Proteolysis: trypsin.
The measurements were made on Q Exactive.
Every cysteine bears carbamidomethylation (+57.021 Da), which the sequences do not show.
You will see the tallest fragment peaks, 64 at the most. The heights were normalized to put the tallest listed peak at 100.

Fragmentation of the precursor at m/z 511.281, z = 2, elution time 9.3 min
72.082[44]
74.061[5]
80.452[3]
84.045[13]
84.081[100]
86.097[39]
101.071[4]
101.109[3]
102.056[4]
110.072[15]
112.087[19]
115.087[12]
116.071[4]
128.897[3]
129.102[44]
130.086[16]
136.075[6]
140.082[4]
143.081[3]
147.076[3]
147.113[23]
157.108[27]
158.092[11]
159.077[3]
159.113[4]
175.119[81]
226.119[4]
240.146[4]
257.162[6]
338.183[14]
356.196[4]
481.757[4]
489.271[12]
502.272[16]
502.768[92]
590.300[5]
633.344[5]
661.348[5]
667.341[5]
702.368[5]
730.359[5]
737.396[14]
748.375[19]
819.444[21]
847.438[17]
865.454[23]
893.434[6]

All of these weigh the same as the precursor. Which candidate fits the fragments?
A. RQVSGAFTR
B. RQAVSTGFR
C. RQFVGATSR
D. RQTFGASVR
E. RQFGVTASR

RQTFGASVR, option D. Matched b and y ions stand at 4 for A, 4 for B, 4 for C, 8 for D and 4 for E.

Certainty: very strong, 99%
Peak labels: 72.08 = Imm-V | 74.06 = Imm-T | 84.05 = Imm-Q-NH3 | 101.07 = Imm-Q | 112.09 = Imm-R-NH3 | 157.11 = y1-H2O | 158.09 = y1-NH3 | 159.08 = internal-AS | 175.12 = y1 | 257.16 = y2-NH3 | 489.27 = y5 | 502.27 = prec-H2O^2 | 502.77 = prec-NH3^2 | 590.30 = b5 | 633.34 = a6 | 661.35 = b6 | 730.36 = b7-H2O | 737.40 = y7 | 748.38 = b7 | 819.44 = a8 | 847.44 = b8 | 865.45 = y8